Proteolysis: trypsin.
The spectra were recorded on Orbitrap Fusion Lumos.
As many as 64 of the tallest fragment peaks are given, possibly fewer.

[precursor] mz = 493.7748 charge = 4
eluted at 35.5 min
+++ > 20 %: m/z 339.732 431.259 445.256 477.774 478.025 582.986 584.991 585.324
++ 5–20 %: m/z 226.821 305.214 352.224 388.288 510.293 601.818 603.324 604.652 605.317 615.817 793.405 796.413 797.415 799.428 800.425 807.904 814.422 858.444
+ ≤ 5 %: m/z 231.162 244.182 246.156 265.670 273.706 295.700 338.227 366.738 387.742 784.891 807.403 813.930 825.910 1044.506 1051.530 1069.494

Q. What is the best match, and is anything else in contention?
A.
  [TMTpro]-RIEADM[Oxidation]EEARK[TMTpro] | 90%

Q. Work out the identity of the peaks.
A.
- 226.821: y3³⁺
- 231.162: b1²⁺
- 295.700: y2-NH3²⁺
- 305.214: intact tag
- 339.732: y3²⁺
- 352.224: b3²⁺
- 387.742: b4²⁺
- 445.256: b5²⁺
- 477.774: prec-CH4SO⁴⁺
- 478.025: prec-CH4SO⁴⁺ M+1

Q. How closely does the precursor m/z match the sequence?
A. Calculated m/z: 493.7749; error: -0.2 ppm.

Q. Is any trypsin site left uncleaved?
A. 2 found, after R1 and R10.

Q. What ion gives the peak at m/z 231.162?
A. The signal at m/z 231.162 is annotated b1²⁺: the first residue (R), charge 2+.

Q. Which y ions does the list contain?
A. y3.